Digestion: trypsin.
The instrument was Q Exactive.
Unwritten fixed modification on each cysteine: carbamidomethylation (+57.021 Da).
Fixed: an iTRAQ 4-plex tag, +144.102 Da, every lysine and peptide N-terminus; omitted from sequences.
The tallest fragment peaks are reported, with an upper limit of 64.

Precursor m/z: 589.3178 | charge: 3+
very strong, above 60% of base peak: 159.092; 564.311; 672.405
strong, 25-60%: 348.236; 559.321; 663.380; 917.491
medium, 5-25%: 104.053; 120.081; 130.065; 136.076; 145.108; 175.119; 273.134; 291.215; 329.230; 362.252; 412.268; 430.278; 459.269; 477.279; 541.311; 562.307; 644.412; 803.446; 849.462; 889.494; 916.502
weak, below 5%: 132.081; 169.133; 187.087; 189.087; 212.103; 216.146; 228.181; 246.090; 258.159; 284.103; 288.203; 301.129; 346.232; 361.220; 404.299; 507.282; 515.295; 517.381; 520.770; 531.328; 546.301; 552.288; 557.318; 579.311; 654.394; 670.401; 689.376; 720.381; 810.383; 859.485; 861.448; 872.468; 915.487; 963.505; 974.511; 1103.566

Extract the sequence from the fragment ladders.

Given a precursor m/z of 589.3178 and a charge of 3+, the neutral mass equals 1764.932 Da.

Stepping through the y ions from the C-terminus, beginning from water plus a proton (19.018):
y1 291.215: +272.197 = K(+144.10)
y2 348.236: +57.021 = G
y3 477.279: +129.043 = E
y4 564.311: +87.032 = S
y5 663.380: +99.069 = V
y6 849.462: +186.082 = W
y7 963.505: +114.043 = N
Gap from the last y ion to MH+: 802.43 = an open gap

Beginning at a proton (1.007), read the b ions from the N-terminus:
b1 216.146: +215.139 = A with the terminal +144.10
b2 329.230: +113.084 = L/I
b3 430.278: +101.048 = T
b4 559.321: +129.043 = E
b5 672.405: +113.084 = L/I
b6 803.446: +131.041 = M
b7 917.491: +114.045 = N
b8 1103.566: +186.075 = W

Result: ALTELMNWVSEGK, 1764.932 Da (calculated). The mass differences alone cannot distinguish L from I.

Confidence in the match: 99%
Labelled peaks: 104.053 = M immonium, 145.108 = cleaved tag, 159.092 = W immonium, 216.146 = b1, 246.090 = internal-MN, 273.134 = internal-NW-CO, 291.215 = y1, 301.129 = internal-NW, 329.230 = b2, 348.236 = y2, 412.268 = b3-H2O, 430.278 = b3, 459.269 = y3-H2O, 477.279 = y3, 531.328 = a4, 541.311 = b4-H2O, 546.301 = y4-H2O, 559.321 = b4, 564.311 = y4, 644.412 = a5, 654.394 = b5-H2O, 663.380 = y5, 672.405 = b5, 803.446 = b6, 849.462 = y6, 889.494 = a7, 917.491 = b7, 963.505 = y7, 1103.566 = b8